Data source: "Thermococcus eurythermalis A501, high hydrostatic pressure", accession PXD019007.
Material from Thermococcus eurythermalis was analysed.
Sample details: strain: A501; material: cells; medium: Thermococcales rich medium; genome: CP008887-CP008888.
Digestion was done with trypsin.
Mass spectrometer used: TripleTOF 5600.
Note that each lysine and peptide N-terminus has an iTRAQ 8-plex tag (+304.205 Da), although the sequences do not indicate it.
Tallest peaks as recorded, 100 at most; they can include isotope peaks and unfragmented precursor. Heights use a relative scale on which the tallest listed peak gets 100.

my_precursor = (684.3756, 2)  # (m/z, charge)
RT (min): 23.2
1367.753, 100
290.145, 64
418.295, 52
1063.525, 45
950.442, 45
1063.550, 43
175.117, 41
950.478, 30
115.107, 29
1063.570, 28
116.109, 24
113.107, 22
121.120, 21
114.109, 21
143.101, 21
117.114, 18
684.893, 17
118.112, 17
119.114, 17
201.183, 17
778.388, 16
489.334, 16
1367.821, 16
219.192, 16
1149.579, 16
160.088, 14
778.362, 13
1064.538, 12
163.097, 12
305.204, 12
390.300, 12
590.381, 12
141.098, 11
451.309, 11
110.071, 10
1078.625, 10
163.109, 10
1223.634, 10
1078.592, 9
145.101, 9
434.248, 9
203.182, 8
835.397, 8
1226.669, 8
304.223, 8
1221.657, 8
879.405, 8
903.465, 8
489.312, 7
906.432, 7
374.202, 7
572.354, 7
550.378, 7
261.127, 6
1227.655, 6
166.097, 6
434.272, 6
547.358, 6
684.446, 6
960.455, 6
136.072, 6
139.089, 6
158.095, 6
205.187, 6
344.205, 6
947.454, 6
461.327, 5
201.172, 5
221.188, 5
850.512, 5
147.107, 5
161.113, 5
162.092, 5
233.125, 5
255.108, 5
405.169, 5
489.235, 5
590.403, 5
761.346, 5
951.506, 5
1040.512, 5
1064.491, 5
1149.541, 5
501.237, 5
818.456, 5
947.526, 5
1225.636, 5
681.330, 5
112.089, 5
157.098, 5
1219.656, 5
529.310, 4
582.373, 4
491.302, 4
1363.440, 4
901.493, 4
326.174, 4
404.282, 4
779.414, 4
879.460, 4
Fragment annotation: y1 (175.117), y2 (290.145), y3 (405.169), y5 (681.330), y6 (778.362), y7 (879.405), y8 (950.442), b1 (418.295), b2 (489.334), b3 (590.381), b5 (850.512), b7 (1078.625), y1-NH3 (158.095), y4-NH3 (501.237), y6-NH3 (761.346), a1 (390.300), PYLD internal (489.235), immonium Y (136.072), tag reporter (113.107), tag reporter (114.109), tag reporter (115.107), tag reporter (116.109), tag reporter (117.114), tag reporter (118.112), tag reporter (119.114), tag reporter (121.120)
Potential peptides:
- IATPYLDDR, 0.99
Molecular formula: C54[13C]7H98N15[15N]O19
Monoisotopic mass: 1366.7399 Da
Error: -2.4 ppm
Bonds covered: 8 of 8
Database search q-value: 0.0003
Precursor neutral mass: 1366.737 Da
Residues whose order the peaks leave open: none